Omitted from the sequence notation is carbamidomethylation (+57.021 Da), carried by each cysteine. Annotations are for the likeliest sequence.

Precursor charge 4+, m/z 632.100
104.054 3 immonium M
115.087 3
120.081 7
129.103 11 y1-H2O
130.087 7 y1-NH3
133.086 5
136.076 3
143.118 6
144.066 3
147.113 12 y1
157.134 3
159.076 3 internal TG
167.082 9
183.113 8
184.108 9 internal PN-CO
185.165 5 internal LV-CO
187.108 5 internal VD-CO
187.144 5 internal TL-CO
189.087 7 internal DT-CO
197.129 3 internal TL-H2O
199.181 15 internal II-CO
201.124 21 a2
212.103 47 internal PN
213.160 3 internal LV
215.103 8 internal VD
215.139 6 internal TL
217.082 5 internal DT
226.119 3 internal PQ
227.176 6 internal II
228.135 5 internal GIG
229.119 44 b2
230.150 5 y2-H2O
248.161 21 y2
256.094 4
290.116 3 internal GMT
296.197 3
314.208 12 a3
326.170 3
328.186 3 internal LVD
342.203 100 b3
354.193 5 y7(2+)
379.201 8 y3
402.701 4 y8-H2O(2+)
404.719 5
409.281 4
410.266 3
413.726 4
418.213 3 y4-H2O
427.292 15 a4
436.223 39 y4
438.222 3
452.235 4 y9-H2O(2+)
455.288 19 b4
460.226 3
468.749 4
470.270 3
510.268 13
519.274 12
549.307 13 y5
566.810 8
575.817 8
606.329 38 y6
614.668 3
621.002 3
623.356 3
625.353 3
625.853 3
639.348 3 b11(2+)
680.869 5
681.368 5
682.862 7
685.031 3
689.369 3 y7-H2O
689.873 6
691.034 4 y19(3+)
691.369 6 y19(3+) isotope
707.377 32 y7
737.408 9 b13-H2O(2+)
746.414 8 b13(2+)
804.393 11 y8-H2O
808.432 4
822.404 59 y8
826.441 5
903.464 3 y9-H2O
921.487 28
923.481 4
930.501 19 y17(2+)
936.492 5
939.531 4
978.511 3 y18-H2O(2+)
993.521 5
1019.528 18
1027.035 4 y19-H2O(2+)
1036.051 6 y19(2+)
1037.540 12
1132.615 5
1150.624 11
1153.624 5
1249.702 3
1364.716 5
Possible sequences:
  IDIIPNPQERTLTLVDTGIGMTK: 0.99
Chemical formula: C110H189N29O36S
Bonds covered: 14 of 22
From protein: Heat shock protein HSP 90-beta (HSP90AB1, P08238)
Position in protein: 73-95
Taxon: Homo sapiens
Residues the ladder does not order: I1-D2, P5-N6, P7-T11, L12-T13, L14-V15

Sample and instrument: Organism of origin: Homo sapiens. Sample details: material: colorectal tissue, microdissected cells (FFPE); clinical group: adenoma. The sample was digested using trypsin. For these spectra the fragmentation method was HCD.